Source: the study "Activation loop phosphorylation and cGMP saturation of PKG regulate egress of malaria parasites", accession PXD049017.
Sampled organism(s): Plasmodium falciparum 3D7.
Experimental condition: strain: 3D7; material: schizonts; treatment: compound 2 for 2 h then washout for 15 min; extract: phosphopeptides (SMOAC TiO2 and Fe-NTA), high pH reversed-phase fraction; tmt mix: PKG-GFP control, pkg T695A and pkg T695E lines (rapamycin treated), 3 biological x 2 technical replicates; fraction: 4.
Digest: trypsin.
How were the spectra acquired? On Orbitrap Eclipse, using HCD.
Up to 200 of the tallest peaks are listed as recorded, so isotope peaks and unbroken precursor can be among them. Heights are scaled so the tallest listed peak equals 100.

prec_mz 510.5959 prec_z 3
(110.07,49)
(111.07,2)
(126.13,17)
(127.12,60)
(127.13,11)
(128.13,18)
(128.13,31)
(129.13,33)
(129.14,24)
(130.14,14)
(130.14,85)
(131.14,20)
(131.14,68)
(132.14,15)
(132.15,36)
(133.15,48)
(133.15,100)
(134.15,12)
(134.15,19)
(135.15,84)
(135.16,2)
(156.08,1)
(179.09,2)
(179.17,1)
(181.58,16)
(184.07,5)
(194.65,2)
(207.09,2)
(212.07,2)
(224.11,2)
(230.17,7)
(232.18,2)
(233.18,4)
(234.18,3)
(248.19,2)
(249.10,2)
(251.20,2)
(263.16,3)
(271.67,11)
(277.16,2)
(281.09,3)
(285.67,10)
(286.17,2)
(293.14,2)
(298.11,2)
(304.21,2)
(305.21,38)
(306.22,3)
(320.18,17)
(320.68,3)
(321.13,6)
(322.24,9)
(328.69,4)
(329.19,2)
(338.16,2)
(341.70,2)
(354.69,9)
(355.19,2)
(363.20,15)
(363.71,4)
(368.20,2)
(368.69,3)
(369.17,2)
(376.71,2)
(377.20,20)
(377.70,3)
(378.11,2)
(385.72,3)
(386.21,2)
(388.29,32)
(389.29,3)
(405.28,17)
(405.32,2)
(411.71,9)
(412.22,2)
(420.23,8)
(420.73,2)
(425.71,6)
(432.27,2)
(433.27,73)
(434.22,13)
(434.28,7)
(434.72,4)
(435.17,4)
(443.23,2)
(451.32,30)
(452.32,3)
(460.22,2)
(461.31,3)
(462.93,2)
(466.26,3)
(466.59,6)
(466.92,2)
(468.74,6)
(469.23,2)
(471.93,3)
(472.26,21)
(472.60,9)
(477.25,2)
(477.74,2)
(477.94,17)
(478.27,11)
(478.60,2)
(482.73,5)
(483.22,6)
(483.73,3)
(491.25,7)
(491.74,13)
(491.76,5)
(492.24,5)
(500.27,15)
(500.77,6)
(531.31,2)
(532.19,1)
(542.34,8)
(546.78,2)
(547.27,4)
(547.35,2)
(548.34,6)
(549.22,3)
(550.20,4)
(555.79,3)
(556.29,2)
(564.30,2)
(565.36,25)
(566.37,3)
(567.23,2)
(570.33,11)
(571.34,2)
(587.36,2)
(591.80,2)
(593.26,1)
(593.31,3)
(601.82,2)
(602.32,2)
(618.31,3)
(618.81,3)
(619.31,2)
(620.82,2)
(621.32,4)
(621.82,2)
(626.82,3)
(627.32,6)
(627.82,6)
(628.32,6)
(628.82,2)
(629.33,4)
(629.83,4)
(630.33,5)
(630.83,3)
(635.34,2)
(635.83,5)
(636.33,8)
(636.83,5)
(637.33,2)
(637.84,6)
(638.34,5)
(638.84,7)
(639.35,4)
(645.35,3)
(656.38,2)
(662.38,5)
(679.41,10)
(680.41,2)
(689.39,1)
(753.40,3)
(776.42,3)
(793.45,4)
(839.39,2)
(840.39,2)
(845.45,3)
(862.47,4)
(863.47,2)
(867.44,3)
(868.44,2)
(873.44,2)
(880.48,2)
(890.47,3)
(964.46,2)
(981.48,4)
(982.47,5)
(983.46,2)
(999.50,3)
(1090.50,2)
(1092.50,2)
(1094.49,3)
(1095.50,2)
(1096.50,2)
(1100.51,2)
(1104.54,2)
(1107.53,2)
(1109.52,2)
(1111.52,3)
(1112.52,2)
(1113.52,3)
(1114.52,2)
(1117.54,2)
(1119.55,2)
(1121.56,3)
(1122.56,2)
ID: [TMTpro]-QHS[Phospho]NNNK[TMTpro] - firm, 99%
Chemical formula: C48[13C]14H103N16[15N]4O22P
Calculated monoisotopic mass: 1528.7645 Da
Precursor error: +0.9 ppm
Backbone bonds with an ion: 6 of 6
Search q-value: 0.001
Source protein: Uncharacterized protein (PF3D7_0813000, A0A5K1K7Z9)
Protein positions: 90-96
Species: Plasmodium falciparum
Measured neutral mass: 1528.766 Da
Order not shown by the fragments: none
Ion assignments:
133.15	reporter ion
130.14	reporter ion
135.15	reporter ion
433.27	b1
131.14	reporter ion
127.12	reporter ion
110.07	H immonium
133.15	reporter ion
305.21	intact tag
132.15	reporter ion
129.13	reporter ion
128.13	reporter ion
451.32	y1
565.36	y2
129.14	reporter ion
377.20	b4-H3PO4++
131.14	reporter ion
134.15	reporter ion
128.13	reporter ion
126.13	reporter ion
477.94	parent-H3PO4+++
320.18	b3-H3PO4++
405.28	a1
132.14	reporter ion
500.27	y6-H3PO4++
130.14	reporter ion
434.22	b5-H3PO4++
134.15	reporter ion
127.13	reporter ion
570.33	b2
478.27	parent-H3PO4+++ isotope
679.41	y3
285.67	b2++
542.34	a2
491.25	b6-H3PO4++
434.28	b1 isotope
548.34	y2-NH3
500.77	y6-H3PO4++ isotope
662.38	y3-NH3
862.47	y5-H3PO4
793.45	y4
981.48	b6-H3PO4
320.68	b3-H3PO4++ isotope
566.37	y2 isotope
753.40	b4-H3PO4
867.44	b5-H3PO4
452.32	y1 isotope
377.70	b4-H3PO4++ isotope
306.22	intact tag isotope
776.42	y4-NH3
680.41	y3 isotope
369.17	b3++
571.34	b2 isotope
111.07	H immonium isotope
547.35	y2-H2O
478.60	parent-H3PO4+++ 2nd isotope
277.16	b2-NH3++
868.44	b5-H3PO4 isotope
135.16	reporter ion
286.17	b2++ isotope